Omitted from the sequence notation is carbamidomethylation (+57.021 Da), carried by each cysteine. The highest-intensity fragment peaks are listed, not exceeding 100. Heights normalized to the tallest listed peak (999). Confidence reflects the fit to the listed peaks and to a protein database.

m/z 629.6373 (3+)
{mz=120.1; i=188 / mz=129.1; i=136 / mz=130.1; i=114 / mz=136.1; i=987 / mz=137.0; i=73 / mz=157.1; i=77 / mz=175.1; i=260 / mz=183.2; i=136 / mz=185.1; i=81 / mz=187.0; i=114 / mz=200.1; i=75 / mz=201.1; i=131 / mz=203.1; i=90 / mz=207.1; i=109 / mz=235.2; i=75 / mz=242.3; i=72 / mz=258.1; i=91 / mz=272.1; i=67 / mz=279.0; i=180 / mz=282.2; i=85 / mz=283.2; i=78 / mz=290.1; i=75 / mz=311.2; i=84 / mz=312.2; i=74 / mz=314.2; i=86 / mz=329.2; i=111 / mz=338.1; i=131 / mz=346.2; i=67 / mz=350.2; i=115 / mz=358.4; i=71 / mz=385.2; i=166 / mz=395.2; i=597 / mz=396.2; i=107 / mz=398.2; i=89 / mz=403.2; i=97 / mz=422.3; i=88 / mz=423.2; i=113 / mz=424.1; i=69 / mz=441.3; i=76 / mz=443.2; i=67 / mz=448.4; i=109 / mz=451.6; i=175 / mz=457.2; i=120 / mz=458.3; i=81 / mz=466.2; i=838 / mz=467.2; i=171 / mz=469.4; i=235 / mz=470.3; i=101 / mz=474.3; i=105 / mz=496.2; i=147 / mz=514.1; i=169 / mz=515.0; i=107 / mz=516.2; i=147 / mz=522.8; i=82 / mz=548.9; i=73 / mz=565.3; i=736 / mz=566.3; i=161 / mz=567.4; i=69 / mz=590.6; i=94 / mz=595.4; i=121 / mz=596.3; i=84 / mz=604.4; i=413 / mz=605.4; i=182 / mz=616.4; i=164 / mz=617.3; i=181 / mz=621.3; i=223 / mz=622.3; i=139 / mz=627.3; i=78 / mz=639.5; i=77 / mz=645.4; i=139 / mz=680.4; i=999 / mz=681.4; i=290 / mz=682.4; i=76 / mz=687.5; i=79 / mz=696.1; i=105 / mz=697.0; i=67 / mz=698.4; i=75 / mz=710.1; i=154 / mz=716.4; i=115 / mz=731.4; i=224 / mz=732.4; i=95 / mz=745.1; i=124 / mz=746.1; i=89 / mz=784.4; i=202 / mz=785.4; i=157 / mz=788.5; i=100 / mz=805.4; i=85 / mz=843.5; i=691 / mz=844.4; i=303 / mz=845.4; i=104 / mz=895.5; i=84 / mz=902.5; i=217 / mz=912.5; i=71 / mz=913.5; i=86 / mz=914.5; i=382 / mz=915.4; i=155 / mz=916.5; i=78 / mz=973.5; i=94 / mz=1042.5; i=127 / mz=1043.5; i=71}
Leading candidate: MASLLEAEGAAYDVAGYR (99%)
Mods: none
Molecular formula: C82H127N21O28S
Calculated mass: 1885.8880 Da
Mass error: +1.1 ppm
Intensity explained: 54%
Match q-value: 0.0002
Measured neutral mass: 1885.890 Da
Residues whose order the peaks leave open: M1-A2, L5-E6
Peak assignments:
y1: 175.1
y2: 338.1
y3: 395.2
y4: 466.2
y5: 565.3
y6: 680.4
y7: 843.5
y8: 914.5
y10: 1042.5
b2: 203.1
b3: 290.1
b4: 403.2
b6: 645.4
b7: 716.4
b9: 902.5
b10: 973.5
b11²⁺: 522.8
b12²⁺: 604.4
y1-H2O: 157.1
b2-H2O: 185.1
b3-H2O: 272.1
b4-H2O: 385.2
b6-H2O: 627.3
b7-H2O: 698.4
b12-H2O²⁺: 595.4
imm. Y: 136.1
y3 iso1: 396.2
y4 iso1: 467.2
y5 iso1: 566.3
y6 iso1: 681.4
y7 iso1: 844.4
y8 iso1: 915.4
y10 iso1: 1043.5

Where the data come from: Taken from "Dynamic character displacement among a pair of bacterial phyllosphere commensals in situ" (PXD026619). Species in the dataset: Rhizobium sp. Leaf68 and Sphingomonas sp. Leaf257. Enzyme used for proteolysis: trypsin. The spectra come from Orbitrap Fusion, and fragmentation was by HCD. Fragment m/z values are accurate only to about 0.5.